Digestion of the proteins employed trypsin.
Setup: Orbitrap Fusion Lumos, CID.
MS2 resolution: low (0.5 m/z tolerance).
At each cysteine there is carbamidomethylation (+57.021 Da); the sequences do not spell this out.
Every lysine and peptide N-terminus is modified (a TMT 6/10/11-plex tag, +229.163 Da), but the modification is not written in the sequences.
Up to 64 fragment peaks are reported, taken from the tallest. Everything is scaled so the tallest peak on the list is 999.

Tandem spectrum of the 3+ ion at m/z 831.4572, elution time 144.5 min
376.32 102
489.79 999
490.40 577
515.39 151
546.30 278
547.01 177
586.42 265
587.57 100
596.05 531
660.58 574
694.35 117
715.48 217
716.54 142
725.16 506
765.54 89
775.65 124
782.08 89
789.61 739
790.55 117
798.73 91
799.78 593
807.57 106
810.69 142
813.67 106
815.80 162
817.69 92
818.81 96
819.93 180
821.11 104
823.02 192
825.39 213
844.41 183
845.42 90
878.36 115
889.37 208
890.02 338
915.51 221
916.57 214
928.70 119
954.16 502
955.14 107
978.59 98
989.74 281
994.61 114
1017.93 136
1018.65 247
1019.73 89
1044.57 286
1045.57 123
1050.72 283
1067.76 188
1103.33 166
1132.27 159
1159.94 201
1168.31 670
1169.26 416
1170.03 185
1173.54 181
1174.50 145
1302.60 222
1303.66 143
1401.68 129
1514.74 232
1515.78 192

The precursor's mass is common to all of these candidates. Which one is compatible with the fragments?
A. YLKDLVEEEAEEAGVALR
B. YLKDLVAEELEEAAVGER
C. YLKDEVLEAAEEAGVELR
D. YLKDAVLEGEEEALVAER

A. b and y ions that find a matching peak: 27 for A, 10 for B, 12 for C and 9 for D.

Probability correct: 99%
What each peak is: b4++ = 489.79; y5+ = 515.39; b5++ = 546.30; y6+ = 586.42; b6++ = 596.05; b7++ = 660.58; y7+ = 715.48; b8++ = 725.16; b9++ = 789.61; y8+ = 844.41; y8+ isotope = 845.42; b11++ = 889.37; y9+ = 915.51; b12++ = 954.16; b4+ = 978.59; b13++ = 989.74; b14++ = 1017.93; y10+ = 1044.57; y10+ isotope = 1045.57; y17++ = 1050.72; b15++ = 1067.76; b16++ = 1103.33; b17++ = 1159.94; y11+ = 1173.54; y11+ isotope = 1174.50; y12+ = 1302.60; y12+ isotope = 1303.66; y13+ = 1401.68; y14+ = 1514.74; y14+ isotope = 1515.78